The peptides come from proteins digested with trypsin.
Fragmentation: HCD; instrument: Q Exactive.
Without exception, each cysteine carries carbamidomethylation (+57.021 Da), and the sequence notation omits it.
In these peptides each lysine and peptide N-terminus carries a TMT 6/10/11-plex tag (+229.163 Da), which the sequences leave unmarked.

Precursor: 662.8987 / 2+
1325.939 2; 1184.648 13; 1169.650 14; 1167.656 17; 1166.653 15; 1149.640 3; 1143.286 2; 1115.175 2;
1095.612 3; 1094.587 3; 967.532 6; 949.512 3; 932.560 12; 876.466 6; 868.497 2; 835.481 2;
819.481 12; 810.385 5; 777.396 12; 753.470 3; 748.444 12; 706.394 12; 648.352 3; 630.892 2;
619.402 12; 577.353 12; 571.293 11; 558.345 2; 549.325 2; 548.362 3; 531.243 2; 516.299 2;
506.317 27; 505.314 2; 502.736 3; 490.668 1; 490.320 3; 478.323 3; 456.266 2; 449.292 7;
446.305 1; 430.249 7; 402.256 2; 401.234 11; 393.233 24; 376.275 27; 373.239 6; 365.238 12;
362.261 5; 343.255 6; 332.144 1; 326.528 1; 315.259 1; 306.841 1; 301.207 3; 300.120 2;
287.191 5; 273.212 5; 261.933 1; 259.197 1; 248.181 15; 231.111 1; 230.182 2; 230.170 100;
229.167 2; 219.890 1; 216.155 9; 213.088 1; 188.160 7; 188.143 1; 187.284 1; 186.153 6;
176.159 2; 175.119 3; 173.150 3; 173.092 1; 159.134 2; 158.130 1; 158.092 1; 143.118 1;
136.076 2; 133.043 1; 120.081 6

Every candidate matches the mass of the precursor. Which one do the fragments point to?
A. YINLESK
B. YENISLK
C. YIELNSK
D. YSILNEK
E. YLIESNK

E fits best. Match counts for b and y ions: 6 for A, 5 for B, 8 for C, 5 for D and 12 for E.

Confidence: high
Peak labels: y1 at 376.275, y2 at 490.320, y3 at 577.353, y4 at 706.394, y5 at 819.481, y6 at 932.560, b1 at 393.233, b2 at 506.317, b3 at 619.402, b4 at 748.444, b5 at 835.481, b6 at 949.512, y5-H2O++ at 401.234, a1 at 365.238, a2 at 478.323, immonium Y at 136.076, tag ion at 230.170